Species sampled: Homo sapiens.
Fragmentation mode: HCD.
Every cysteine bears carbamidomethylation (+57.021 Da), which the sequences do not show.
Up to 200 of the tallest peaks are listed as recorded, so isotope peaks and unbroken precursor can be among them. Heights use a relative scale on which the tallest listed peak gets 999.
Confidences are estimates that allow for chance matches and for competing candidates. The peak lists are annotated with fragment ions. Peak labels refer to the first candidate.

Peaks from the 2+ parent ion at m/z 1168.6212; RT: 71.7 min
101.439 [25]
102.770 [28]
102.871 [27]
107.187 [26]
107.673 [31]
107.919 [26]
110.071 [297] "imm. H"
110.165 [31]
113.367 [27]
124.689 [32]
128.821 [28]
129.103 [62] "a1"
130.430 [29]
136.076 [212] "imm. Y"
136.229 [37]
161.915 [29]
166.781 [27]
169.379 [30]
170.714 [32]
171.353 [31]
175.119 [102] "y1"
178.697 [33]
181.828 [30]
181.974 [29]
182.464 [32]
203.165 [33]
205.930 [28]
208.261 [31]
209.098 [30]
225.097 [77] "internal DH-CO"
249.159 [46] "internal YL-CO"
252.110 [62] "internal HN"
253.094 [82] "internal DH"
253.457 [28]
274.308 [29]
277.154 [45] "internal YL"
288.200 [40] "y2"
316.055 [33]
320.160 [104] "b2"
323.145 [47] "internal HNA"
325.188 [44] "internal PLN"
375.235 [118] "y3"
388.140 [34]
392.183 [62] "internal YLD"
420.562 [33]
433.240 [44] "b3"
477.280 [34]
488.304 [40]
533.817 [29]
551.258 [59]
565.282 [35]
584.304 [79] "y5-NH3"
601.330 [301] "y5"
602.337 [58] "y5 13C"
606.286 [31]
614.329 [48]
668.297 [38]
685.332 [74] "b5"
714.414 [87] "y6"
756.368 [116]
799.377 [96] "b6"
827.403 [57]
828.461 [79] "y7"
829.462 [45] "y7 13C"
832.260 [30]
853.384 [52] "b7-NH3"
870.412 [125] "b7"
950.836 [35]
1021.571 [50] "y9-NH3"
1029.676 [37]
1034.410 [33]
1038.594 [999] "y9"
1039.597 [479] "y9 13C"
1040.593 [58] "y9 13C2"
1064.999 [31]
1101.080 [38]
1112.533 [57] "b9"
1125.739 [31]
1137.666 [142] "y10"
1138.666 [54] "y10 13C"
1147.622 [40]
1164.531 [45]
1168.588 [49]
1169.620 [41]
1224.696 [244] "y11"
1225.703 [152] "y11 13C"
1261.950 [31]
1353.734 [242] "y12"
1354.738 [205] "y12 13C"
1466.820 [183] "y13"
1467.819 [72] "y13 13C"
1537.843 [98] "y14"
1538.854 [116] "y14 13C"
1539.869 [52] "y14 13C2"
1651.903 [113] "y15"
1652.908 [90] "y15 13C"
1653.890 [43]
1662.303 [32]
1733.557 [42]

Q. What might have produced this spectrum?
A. [+43.0058]-LYLDHNALESVPLNLPESLR
Conf.: confident, 99%

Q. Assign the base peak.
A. The peak at m/z 1038.594 comes from y9, that is, the last 9 residues (PLNLPESLR), charge 1+.